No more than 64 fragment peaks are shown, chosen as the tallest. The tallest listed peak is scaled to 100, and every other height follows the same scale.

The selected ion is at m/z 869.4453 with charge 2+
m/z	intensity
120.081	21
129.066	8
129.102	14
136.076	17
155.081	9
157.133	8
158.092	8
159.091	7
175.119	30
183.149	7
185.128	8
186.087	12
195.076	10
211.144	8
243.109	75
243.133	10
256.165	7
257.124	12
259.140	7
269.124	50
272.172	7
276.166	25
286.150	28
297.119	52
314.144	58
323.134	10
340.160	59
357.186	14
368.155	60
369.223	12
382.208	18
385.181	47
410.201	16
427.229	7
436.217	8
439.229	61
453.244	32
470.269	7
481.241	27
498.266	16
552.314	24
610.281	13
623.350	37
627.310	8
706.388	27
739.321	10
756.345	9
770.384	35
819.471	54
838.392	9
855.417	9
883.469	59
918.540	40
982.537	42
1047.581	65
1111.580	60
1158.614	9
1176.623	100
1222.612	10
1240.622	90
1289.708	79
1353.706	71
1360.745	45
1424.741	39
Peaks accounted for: 175.119 (y1), 276.166 (y2), 439.229 (y3), 552.314 (y4), 623.350 (y5), 770.384 (y6), 883.469 (y7), 982.537 (y8), 1111.580 (y9), 1240.622 (y10), 1353.706 (y11), 1424.741 (y12), 129.066 (b2), 243.109 (b3), 314.144 (b4), 385.181 (b5), 498.266 (b6), 627.310 (b7), 756.345 (b8), 855.417 (b9), 158.092 (y1-NH3), 259.140 (y2-NH3), 706.388 (y6-CH4SO), 819.471 (y7-CH4SO), 918.540 (y8-CH4SO), 1047.581 (y9-CH4SO), 1176.623 (y10-CH4SO), 1222.612 (y10-H2O), 1289.708 (y11-CH4SO), 1360.745 (y12-CH4SO), 297.119 (b4-NH3), 368.155 (b5-NH3), 481.241 (b6-NH3), 610.281 (b7-NH3), 739.321 (b8-NH3), 838.392 (b9-NH3), 286.150 (a4), 357.186 (a5), 470.269 (a6), 157.133 (int AL-CO), 185.128 (int AL), 186.087 (int NA), 243.133 (int LE), 256.165 (int AAL), 257.124 (int NAA), 136.076 (immonium Y)
Sequences that fit: {"AGNAALEEVIM(+15.99)ALYTR": "99%"}
Formula: C75H124N20O25S
Monoisotopic mass: 1736.8767 Da
Share of listed intensity explained: 83%
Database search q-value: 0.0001
Residues the ladder does not order: A1-G2

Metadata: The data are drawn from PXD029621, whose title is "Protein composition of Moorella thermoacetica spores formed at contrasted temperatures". Organism: Moorella thermoacetica ATCC 39073. Recorded for this sample: strain: ATCC 39073; material: spores; treatment: sporulation at 55 °C; medium: meat liver agar; extract: total spore protein extract. The digest was prepared with trypsin. The spectra come from Exactive Plus, and fragmentation was by HCD.